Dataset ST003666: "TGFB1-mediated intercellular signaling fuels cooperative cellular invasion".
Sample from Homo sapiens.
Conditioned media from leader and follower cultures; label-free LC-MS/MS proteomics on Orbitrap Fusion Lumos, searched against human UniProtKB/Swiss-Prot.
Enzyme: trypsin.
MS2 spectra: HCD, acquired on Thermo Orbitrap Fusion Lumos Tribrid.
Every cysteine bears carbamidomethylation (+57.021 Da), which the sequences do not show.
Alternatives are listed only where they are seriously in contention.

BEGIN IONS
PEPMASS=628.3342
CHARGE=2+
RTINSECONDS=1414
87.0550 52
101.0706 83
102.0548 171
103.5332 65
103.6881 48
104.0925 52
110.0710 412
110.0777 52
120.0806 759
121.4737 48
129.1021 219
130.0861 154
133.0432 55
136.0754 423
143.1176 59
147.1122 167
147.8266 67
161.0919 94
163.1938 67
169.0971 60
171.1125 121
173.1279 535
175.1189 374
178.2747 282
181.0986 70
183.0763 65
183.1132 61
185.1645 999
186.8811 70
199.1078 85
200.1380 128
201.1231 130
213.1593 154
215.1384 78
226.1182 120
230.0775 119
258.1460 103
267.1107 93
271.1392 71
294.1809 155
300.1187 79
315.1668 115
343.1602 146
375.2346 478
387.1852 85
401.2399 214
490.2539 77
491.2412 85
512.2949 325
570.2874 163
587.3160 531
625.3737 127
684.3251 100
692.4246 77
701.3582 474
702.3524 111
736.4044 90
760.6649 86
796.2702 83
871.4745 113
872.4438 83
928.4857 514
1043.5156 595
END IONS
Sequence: IVDGGINPDSLR (confidence 0.99)
Molecular formula: C53H90N16O19
Precursor mass error: -2.4 ppm
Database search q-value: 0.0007
From protein: Fatty acid synthase (FASN, P49327)
Precursor neutral mass: 1254.654 Da
Cleavage: one end was not made by the enzyme
Ion assignments: 175.1189: y1 | 375.2346: y3 | 587.3160: y5 | 701.3582: y6 | 871.4745: y8 | 928.4857: y9 | 1043.5156: y10 | 213.1593: b2 | 570.2874: y5-17 | 684.3251: y6-17 | 185.1645: a2 | 230.0775: int. DGG | 300.1187: int. PDS | 343.1602: int. DGGI | 87.0550: immonium N